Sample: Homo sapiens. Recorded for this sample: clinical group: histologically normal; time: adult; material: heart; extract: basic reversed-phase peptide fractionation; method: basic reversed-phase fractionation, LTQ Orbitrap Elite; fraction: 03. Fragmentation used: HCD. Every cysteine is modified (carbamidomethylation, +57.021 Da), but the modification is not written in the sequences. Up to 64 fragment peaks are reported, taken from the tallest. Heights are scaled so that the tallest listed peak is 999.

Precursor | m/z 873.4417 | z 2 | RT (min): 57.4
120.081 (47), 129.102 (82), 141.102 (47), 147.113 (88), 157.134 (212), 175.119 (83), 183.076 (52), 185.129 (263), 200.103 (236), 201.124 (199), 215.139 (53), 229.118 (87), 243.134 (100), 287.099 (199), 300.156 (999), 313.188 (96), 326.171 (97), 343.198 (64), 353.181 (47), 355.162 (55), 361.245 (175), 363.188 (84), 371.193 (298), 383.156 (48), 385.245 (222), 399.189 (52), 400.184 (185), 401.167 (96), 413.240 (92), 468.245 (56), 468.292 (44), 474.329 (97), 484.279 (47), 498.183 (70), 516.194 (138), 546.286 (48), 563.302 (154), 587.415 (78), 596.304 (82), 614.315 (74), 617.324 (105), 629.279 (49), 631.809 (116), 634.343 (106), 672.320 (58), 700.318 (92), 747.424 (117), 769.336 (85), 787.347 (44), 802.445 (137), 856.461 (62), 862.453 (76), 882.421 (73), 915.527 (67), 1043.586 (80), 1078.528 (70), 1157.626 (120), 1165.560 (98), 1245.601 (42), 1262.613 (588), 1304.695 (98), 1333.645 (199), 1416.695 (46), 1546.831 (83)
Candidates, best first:
#1 LADIAPSTDDLASLSEK, probability 0.99
Precursor error: -2.4 ppm
Protein's organism: Homo sapiens
Observed mass: 1744.869 Da
Residues whose order the peaks leave open: L1-A2, T8-D9, S13-L14, S15-E16
Peaks accounted for: 129.102 y1-H2O; 147.113 y1; 157.134 a2; 185.129 b2; 201.124 internal SL; 229.118 internal DI; 300.156 b3; 363.188 y3; 371.193 internal ADIA; 385.245 a4; 401.167 internal PSTD; 413.240 b4; 484.279 b5; 516.194 internal PSTDD; 563.302 y5; 629.279 internal PSTDDL; 631.809 y12^2; 634.343 y6; 747.424 y7; 862.453 y8; 1078.528 y10; 1165.560 y11; 1262.613 y12; 1333.645 y13